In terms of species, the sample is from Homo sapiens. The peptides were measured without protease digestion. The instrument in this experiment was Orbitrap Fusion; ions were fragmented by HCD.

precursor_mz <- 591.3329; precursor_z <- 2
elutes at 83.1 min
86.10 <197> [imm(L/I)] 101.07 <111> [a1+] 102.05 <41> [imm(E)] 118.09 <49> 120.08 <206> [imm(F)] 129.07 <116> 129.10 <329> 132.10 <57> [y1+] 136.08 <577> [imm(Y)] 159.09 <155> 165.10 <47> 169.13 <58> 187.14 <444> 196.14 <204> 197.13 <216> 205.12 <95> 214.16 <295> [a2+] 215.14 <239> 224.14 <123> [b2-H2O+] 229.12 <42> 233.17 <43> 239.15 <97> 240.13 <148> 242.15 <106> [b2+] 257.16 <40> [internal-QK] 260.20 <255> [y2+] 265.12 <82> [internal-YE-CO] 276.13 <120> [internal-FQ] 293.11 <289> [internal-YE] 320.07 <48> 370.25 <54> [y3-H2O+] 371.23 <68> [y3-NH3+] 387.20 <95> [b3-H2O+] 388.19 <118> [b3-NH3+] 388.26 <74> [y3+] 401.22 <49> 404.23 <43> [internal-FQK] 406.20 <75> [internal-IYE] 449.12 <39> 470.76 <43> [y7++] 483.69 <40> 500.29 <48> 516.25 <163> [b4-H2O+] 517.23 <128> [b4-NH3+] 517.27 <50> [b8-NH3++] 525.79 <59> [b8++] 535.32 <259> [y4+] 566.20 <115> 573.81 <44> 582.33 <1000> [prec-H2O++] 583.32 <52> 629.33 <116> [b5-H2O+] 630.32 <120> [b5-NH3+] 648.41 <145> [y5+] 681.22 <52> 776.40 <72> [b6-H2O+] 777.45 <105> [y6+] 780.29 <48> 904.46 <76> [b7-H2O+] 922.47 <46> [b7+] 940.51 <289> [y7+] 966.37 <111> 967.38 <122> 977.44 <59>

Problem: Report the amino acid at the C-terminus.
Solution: Leucine or isoleucine (L/I).

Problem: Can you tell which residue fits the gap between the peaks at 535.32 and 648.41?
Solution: The difference is 113.09, which corresponds to leucine or isoleucine (L/I), residue mass 113.08.

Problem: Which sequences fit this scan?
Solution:
* QIYEIFQKL: firm

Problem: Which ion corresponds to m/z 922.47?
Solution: Peak m/z 922.47 -> b7+: the first 7 residues (QIYEIFQ), charge 1+.

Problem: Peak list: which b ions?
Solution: b2, b7 and b8.

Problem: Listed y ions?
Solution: y1, y2, y3, y4, y5, y6 and y7.

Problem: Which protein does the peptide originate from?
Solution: Eukaryotic initiation factor 4A-II (EIF4A2, Q14240), residues 196 to 204.